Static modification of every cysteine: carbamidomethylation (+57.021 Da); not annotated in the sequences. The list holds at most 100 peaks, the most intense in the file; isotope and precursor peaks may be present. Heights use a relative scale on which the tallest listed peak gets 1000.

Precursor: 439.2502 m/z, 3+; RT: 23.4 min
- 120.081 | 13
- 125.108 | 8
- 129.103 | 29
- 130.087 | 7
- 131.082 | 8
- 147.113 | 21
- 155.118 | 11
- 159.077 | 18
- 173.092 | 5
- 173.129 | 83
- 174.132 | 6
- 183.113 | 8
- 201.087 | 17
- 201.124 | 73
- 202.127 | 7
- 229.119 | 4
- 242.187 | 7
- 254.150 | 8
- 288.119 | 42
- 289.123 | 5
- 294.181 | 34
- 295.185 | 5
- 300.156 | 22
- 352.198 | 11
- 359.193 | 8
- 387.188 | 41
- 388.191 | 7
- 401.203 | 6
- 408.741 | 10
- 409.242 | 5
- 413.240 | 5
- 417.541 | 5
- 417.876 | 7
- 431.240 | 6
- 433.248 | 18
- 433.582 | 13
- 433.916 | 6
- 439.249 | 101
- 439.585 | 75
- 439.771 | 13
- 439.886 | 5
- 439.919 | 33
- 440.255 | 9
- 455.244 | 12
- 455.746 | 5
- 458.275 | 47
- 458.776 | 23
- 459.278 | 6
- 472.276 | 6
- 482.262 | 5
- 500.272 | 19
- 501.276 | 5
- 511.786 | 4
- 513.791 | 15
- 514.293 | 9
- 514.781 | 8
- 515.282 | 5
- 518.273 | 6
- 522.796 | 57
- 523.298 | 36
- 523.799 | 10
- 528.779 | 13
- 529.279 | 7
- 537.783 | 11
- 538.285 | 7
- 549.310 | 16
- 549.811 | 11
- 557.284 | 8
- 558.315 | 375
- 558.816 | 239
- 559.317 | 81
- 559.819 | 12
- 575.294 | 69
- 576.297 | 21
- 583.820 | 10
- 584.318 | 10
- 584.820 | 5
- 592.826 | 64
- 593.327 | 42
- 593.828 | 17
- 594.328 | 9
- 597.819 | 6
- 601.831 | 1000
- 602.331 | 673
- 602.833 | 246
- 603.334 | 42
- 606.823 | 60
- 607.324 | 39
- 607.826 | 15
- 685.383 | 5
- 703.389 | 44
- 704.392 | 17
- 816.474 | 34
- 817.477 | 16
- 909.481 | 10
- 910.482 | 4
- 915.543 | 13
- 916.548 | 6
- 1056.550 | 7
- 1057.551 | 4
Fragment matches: y1 +K = 147.113, y2 +F = 294.181, y3 +H = 431.240, y4 +S = 518.273, y5 +G = 575.294, y6 +K = 703.389, y6++ = 352.198, y7 +I = 816.474, y7++ = 408.741, y8 +V = 915.543, y8++ = 458.275, y9++ +E = 522.796, y10++ +A = 558.315, y11++ +S = 601.831, b2 +LS = 201.124, b4 +AE = 401.203, b5 +V = 500.272, b10++ = 511.786, y1-H2O = 129.103, y1-NH3 = 130.087, y5-H2O = 557.284, y6-H2O = 685.383, y9-H2O++ = 513.791, y10-H2O++ = 549.310, y11-H2O++ = 592.826, b2-H2O = 183.113, b3-H2O = 254.150, b5-H2O = 482.262, a2 = 173.129, a5 = 472.276, prec-H2O+++ = 433.248, prec+++ = 439.249, int(SA-CO) = 131.082, int(SA) = 159.077, int(AE-CO) = 173.092, int(AE) = 201.087, int(EV) = 229.119, int(IK) = 242.187, int(SAE) = 288.119, int(AEV) = 300.156, int(SAEV) = 387.188, int(AEVI) = 413.240, imm F = 120.081, a2 iso1 = 174.132, b2 iso1 = 202.127, int(SAE) iso1 = 289.123, y2 iso1 = 295.185, int(SAEV) iso1 = 388.191, y7++ iso1 = 409.242, prec-H2O+++ iso1 = 433.582, prec-H2O+++ iso2 = 433.916, prec+++ iso1 = 439.585, prec+++ iso2 = 439.919, prec+++ iso3 = 440.255, y8++ iso1 = 458.776, y8++ iso2 = 459.278, b5 iso1 = 501.276, y9-H2O++ iso1 = 514.293, y9++ iso1 = 523.298, y9++ iso2 = 523.799, y10-H2O++ iso1 = 549.811, y10++ iso1 = 558.816, y10++ iso2 = 559.317, y10++ iso3 = 559.819, y5 iso1 = 576.297, y11-H2O++ iso1 = 593.327, y11-H2O++ iso2 = 593.828, y11-H2O++ iso3 = 594.328, y11++ iso1 = 602.331, y11++ iso2 = 602.833, y11++ iso3 = 603.334, y6 iso1 = 704.392, y7 iso1 = 817.477, y8 iso1 = 916.548
First choice: LSAEVIKGSHFK, high
Modifications: none | Error: -0.6 ppm | Neutral mass: 1314.729 Da | Residues the ladder does not order: none

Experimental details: Sample conditions: run type: standard. Dissociation method: HCD. Sample: chemically synthesised peptides.